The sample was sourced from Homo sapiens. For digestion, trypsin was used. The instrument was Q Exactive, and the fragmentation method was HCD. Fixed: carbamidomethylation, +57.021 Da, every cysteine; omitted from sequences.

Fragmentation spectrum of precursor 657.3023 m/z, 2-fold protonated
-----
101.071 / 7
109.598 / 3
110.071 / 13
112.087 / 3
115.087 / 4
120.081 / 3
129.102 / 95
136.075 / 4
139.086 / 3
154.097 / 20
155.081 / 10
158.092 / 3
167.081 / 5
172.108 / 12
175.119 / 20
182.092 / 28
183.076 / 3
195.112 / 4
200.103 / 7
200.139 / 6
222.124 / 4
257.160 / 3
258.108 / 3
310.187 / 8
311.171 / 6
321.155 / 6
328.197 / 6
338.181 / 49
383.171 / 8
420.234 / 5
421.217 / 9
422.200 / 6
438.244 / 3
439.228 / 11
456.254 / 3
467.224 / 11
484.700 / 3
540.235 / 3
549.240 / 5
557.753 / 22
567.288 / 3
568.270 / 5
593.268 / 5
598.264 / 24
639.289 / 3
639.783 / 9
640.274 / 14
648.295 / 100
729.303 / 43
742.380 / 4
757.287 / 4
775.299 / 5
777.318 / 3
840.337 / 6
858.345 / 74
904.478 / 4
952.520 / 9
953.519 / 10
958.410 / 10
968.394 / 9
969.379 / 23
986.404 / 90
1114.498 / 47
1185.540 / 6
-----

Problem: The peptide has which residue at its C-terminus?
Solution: The residue is arginine (R).

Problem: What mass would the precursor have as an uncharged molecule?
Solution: From (m/z − 1.00728) × 2 we get 1312.590 Da.

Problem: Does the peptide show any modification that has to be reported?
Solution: No, there is none to report.

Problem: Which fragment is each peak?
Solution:
* 101.07 = a1
* 112.09 = immonium R-NH3
* 136.08 = immonium Y
* 158.09 = y1-NH3
* 172.11 = a2
* 175.12 = y1
* 182.09 = b2-H2O
* 183.08 = b2-NH3
* 200.10 = b2
* 200.14 = AK internal
* 257.16 = KQ internal
* 258.11 = QE internal
* 310.19 = b3-H2O
* 311.17 = b3-NH3
* 321.16 = y2-NH3
* 328.20 = b3
* 338.18 = y2
* 438.24 = b4-H2O
* 439.23 = b4-NH3
* 456.25 = b4
* 467.22 = y3
* 484.70 = y7-H2O^2+
* 549.24 = y8-NH3^2+
* 557.75 = y8^2+
* 567.29 = b5-H2O
* 568.27 = b5-NH3
* 593.27 = y9^2+
* 598.26 = y4
* 648.30 = prec-H2O^2+
* 729.30 = y5
* 840.34 = y6-H2O
* 858.35 = y6
* 958.41 = b8-H2O
* 968.39 = y7-H2O
* 969.38 = y7-NH3
* 986.40 = y7
* 1114.50 = y8
* 1185.54 = y9

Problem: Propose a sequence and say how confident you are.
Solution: QAKQEMMEYR
Chance of being right: 99%